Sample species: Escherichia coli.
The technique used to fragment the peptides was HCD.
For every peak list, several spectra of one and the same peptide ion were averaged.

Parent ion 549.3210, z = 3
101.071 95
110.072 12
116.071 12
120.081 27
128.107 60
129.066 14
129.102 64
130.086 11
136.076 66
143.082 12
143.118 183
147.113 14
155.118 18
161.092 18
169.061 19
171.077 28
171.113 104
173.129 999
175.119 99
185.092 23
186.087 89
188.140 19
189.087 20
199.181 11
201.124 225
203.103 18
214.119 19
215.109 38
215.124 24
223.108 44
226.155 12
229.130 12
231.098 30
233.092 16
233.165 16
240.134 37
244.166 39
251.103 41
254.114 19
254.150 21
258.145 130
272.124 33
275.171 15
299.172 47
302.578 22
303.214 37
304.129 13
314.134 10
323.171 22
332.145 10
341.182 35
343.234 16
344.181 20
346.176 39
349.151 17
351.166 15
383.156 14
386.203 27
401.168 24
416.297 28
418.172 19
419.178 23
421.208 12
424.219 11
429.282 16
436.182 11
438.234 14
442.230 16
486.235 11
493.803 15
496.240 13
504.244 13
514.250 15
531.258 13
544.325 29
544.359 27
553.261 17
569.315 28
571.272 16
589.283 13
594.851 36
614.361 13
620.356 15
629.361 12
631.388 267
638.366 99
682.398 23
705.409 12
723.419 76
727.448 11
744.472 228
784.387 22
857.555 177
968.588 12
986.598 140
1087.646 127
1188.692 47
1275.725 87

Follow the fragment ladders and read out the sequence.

With m/z 549.3210 and charge 3+, the precursor has a neutral mass of 1644.941 Da.

Reading from the C-terminal end, the y series starts at water plus a proton (19.018):
y1 175.119: +156.101 = R
y2 303.214: +128.095 = K
y3 416.297: +113.083 = L/I
y4 544.359: +128.062 = Q
y5 631.388: +87.029 = S
y6 744.472: +113.084 = L/I
y7 857.555: +113.083 = L/I
y8 986.598: +129.043 = E
y9 1087.646: +101.048 = T
y10 1188.692: +101.046 = T
y11 1275.725: +87.033 = S
The last y ion falls 370.22 short of MH+, which corresponds to a gap of unknown composition

From the N-terminus, the b series, with one proton (1.007) as its origin:
b2 201.124: +200.117 = a gap that could be L/I + S, or T + V
b3 258.145: +57.021 = G

From b 258.145, y 1275.725 and the neutral mass: 113.09 = L/I

Together the steps give (200.117 Da)GLSTTELLSQLKR, with each open stretch written as its mass. Leu and Ile weigh the same, so both are written L.

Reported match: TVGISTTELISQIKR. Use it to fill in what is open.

200.117: TV, 200.116 by calculation
The whole peptide comes to 1644.941 Da, against 1644.941 measured.

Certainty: 0.99
Ion assignments: 101.071 is immonium Q, 143.118 is int GI-CO, 161.092 is int ST-CO, 171.077 is int ST-H2O, 171.113 is int GI, 173.129 is a2, 175.119 is y1, 185.092 is int TT-H2O, 189.087 is int ST, 201.124 is b2, 203.103 is int TT, 231.098 is int TE, 240.134 is b3-H2O, 258.145 is b3, 303.214 is y2, 314.134 is int TTE-H2O, 332.145 is int TTE, 344.181 is int TEL, 416.297 is y3, 419.178 is int STTE, 429.282 is y7^2+, 493.803 is y8^2+, 544.325 is y9^2+, 544.359 is y4, 594.851 is y10^2+, 614.361 is y5-NH3, 629.361 is y11-H2O^2+, 631.388 is y5, 638.366 is y11^2+, 723.419 is y13^2+, 727.448 is y6-NH3, 744.472 is y6, 857.555 is y7, 968.588 is y8-H2O, 986.598 is y8, 1087.646 is y9, 1188.692 is y10, 1275.725 is y11